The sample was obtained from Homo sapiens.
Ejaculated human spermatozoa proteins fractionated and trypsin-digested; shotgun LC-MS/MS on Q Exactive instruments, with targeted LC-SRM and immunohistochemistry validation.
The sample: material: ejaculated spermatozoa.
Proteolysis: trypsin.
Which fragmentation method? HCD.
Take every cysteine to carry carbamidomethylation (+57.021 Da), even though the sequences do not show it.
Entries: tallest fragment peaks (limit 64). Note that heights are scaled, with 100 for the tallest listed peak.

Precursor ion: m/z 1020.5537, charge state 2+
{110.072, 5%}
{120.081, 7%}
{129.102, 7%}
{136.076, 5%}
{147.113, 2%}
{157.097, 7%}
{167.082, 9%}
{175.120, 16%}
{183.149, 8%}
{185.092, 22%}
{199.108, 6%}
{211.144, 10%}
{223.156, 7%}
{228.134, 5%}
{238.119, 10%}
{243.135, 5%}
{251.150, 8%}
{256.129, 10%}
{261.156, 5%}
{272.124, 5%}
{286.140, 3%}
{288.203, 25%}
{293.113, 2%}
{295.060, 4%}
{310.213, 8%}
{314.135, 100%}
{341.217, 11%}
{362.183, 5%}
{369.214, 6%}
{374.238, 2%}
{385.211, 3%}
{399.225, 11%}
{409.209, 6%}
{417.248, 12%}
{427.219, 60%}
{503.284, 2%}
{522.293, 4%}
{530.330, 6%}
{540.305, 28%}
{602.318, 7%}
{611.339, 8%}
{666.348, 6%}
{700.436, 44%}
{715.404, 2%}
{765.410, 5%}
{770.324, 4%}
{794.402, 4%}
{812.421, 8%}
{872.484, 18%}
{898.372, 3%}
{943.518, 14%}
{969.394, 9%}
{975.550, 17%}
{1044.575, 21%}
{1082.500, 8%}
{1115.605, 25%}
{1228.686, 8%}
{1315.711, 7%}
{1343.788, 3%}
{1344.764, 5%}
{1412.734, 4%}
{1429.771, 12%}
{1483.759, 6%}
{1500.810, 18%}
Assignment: (+42.01)-AAELIANSLATAGDGLIELR
Reliability: very high, 99%
Modified residues: acetylation on the N-terminus
Molecular formula: C88H150N24O31
Theoretical neutral mass: 2039.0899 Da
Precursor mass error: +1.5 ppm
Protein: Prohibitin 1 (PHB1, P35232)
Taxon: Homo sapiens
Neutral mass: 2039.093 Da
Order taken from the database: A1-A2, G13-D14, G15-L16
Annotation:
{110.072, 5%} "unassigned"
{120.081, 7%} "unassigned"
{129.102, 7%} "unassigned"
{136.076, 5%} "unassigned"
{147.113, 2%} "unassigned"
{157.097, 7%} "a2"
{167.082, 9%} "b2-18"
{175.120, 16%} "y1"
{183.149, 8%} "unassigned"
{185.092, 22%} "b2"
{199.108, 6%} "unassigned"
{211.144, 10%} "unassigned"
{223.156, 7%} "unassigned"
{228.134, 5%} "unassigned"
{238.119, 10%} "unassigned"
{243.135, 5%} "EL internal"
{251.150, 8%} "unassigned"
{256.129, 10%} "unassigned"
{261.156, 5%} "unassigned"
{272.124, 5%} "unassigned"
{286.140, 3%} "a3"
{288.203, 25%} "y2"
{293.113, 2%} "unassigned"
{295.060, 4%} "unassigned"
{310.213, 8%} "unassigned"
{314.135, 100%} "b3"
{341.217, 11%} "unassigned"
{362.183, 5%} "unassigned"
{369.214, 6%} "unassigned"
{374.238, 2%} "unassigned"
{385.211, 3%} "unassigned"
{399.225, 11%} "a4"
{409.209, 6%} "b4-18"
{417.248, 12%} "y3"
{427.219, 60%} "b4"
{503.284, 2%} "unassigned"
{522.293, 4%} "b5-18"
{530.330, 6%} "y4"
{540.305, 28%} "b5"
{602.318, 7%} "unassigned"
{611.339, 8%} "b6"
{666.348, 6%} "unassigned"
{700.436, 44%} "y6"
{715.404, 2%} "unassigned"
{765.410, 5%} "unassigned"
{770.324, 4%} "unassigned"
{794.402, 4%} "b8-18"
{812.421, 8%} "b8"
{872.484, 18%} "y8"
{898.372, 3%} "unassigned"
{943.518, 14%} "y9"
{969.394, 9%} "unassigned"
{975.550, 17%} "unassigned"
{1044.575, 21%} "y10"
{1082.500, 8%} "unassigned"
{1115.605, 25%} "y11"
{1228.686, 8%} "y12"
{1315.711, 7%} "y13"
{1343.788, 3%} "unassigned"
{1344.764, 5%} "unassigned"
{1412.734, 4%} "y14-17"
{1429.771, 12%} "y14"
{1483.759, 6%} "y15-17"
{1500.810, 18%} "y15"